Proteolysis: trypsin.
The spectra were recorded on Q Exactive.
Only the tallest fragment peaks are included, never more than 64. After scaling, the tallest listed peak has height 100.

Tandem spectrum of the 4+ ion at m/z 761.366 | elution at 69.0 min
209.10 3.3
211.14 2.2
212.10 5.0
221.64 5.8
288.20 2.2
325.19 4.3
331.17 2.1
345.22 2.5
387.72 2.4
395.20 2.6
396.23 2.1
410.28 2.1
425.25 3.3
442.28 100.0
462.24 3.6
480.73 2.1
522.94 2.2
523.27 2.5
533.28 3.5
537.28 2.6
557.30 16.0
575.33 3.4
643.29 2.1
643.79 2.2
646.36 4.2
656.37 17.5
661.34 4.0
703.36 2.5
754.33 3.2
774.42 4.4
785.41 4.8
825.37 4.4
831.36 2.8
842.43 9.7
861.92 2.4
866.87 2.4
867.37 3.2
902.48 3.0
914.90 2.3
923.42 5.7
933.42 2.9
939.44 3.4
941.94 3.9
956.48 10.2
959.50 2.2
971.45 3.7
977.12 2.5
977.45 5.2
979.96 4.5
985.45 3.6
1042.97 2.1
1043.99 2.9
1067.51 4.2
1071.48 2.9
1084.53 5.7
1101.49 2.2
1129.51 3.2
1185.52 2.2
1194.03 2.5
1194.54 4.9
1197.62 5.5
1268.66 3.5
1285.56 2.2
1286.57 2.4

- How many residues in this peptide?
  Length: 28 residues.

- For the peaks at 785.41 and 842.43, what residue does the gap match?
  The difference is 57.02, which corresponds to glycine (G), residue mass 57.02.

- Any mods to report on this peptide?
  Yes. What should be reported: carbamidomethylation on C12.

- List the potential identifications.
  LPNIHAQQGNSC(+57.02)TSEHALQNGEVDPAVR
Match probability: 99%

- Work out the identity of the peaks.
  int(HA) 209.10, b(2) 211.14, int(PN) 212.10, y(4)^2+ 221.64, b(3) 325.19, y(3) 345.22, b(7)^2+ 387.72, y(4)-17 425.25, y(4) 442.28, int(PNIH) 462.24, int(PNIHA) 533.28, b(10)^2+ 537.28, y(5) 557.30, b(5) 575.33, b(6) 646.36, y(6) 656.37, int(PNIHAQ) 661.34, y(13)^2+ 703.36, b(7) 774.42, y(7) 785.41, y(8) 842.43, y(16)^2+ 861.92, b(8) 902.48, b(17)-17^2+ 914.90, b(17)^2+ 923.42, y(17)-17^2+ 933.42, y(9)-17 939.44, y(17)^2+ 941.94, y(9) 956.48, b(9) 959.50, b(18)-17^2+ 971.45, y(27)^3+ 977.12, y(27)^3+ isotope 977.45, b(18)^2+ 979.96, y(18)^2+ 985.45, b(19)^2+ 1043.99, y(10)-17 1067.51, y(10) 1084.53, b(22)-17^2+ 1185.52, b(22)^2+ 1194.03, b(22)^2+ isotope 1194.54, y(11) 1197.62, y(12) 1268.66

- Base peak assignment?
  m/z 442.28 is labelled y(4), which refers to the last 4 residues (PAVR), charge 1+.

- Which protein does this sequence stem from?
  Aminoacyl tRNA synthetase complex interacting multifunctional protein 2 (AIMP2, A0A671XE01), residues 25 to 52.

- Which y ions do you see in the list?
  y3, y4, y5, y6, y7, y8, y9, y10, y11, y12, y13, y16, y17, y18 and y27.